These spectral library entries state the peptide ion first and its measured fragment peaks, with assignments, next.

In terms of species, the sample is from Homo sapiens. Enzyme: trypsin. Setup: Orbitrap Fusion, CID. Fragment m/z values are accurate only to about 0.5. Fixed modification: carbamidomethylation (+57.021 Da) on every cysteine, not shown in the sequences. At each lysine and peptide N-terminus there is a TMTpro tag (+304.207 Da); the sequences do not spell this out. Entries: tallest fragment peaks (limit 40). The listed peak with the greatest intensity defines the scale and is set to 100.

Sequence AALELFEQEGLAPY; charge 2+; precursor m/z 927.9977
```
1. m/z 279.10 (I 27) = y2
2. m/z 350.18 (I 13) = y3
3. m/z 451.32 (I 3)
4. m/z 659.32 (I 2)
5. m/z 668.34 (I 9)
6. m/z 669.03 (I 3)
7. m/z 687.88 (I 2)
8. m/z 689.29 (I 3) = b4
9. m/z 696.96 (I 31)
10. m/z 703.22 (I 2)
11. m/z 744.62 (I 4)
12. m/z 752.76 (I 3)
13. m/z 753.58 (I 54)
14. m/z 754.78 (I 2)
15. m/z 772.49 (I 3)
16. m/z 777.52 (I 3) = y7
17. m/z 780.16 (I 3)
18. m/z 789.04 (I 77)
19. m/z 790.02 (I 3)
20. m/z 802.56 (I 3) = b5
21. m/z 837.59 (I 2)
22. m/z 894.93 (I 2)
23. m/z 896.93 (I 2)
24. m/z 905.74 (I 4)
25. m/z 909.59 (I 2)
26. m/z 910.59 (I 3)
27. m/z 913.61 (I 3)
28. m/z 916.48 (I 3)
29. m/z 919.10 (I 3) = prec-H2O 2+
30. m/z 949.63 (I 3) = b6
31. m/z 1078.65 (I 4) = b7
32. m/z 1079.77 (I 2) = b7 13C
33. m/z 1206.78 (I 4) = b8
34. m/z 1335.74 (I 4) = b9
35. m/z 1505.85 (I 30) = b11
36. m/z 1506.86 (I 10) = b11 13C
37. m/z 1575.96 (I 5)
38. m/z 1576.88 (I 100) = b12
39. m/z 1577.86 (I 41) = b12 13C
40. m/z 1578.73 (I 3)
```
Confidence in the match: almost certain